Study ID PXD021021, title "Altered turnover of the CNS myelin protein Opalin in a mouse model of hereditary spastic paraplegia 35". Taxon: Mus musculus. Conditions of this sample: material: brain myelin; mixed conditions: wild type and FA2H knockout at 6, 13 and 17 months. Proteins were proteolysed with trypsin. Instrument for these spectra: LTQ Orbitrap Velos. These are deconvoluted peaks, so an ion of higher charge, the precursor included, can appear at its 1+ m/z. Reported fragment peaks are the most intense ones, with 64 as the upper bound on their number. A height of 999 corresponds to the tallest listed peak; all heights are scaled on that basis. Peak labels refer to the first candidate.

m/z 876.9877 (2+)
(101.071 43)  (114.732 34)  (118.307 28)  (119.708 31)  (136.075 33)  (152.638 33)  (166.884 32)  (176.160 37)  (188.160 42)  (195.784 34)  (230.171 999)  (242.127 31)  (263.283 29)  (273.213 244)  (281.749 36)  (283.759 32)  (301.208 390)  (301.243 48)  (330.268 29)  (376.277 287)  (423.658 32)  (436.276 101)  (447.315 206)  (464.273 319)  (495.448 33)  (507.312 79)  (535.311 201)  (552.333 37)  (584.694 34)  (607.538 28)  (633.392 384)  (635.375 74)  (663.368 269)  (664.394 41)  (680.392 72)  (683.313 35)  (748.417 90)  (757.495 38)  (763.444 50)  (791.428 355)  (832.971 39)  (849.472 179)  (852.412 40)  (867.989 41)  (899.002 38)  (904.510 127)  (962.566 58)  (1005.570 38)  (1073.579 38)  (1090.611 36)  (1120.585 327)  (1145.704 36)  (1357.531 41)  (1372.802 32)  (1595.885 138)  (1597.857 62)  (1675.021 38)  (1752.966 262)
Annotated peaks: 376.277 [y1], 447.315 [y2], 633.392 [y3], 748.417 [y4], 849.472 [y5], 1090.611 [y7], 301.208 [b1], 464.273 [b2], 535.311 [b3], 663.368 [b4], 791.428 [b5], 904.510 [b6], 1005.570 [b7], 1120.585 [b8], 1073.579 [y7-NH3], 273.213 [a1], 436.276 [a2], 507.312 [a3], 635.375 [a4], 867.989 [precursor-H2O(2+)], 1752.966 [precursor], 101.071 [imm Q], 136.075 [imm Y], 230.171 [intact tag]
Candidates:
1. (tmt)-AYAQQLTDWAK(tmt) | very strong, 99%
Modified residues: a TMT 6/10/11-plex tag on the N-terminus and a TMT 6/10/11-plex tag on K11 | Molecular formula: C75[13C]8H127N17[15N]2O22 | Calculated mass: 1751.9612 Da | Error: -0.2 ppm | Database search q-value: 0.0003 | Protein match: Protein kinase C and casein kinase substrate in neurons protein 1 (Pacsin1, Q61644) | Protein's organism: Mus musculus | Neutral mass: 1751.961 Da | Order taken from the database: none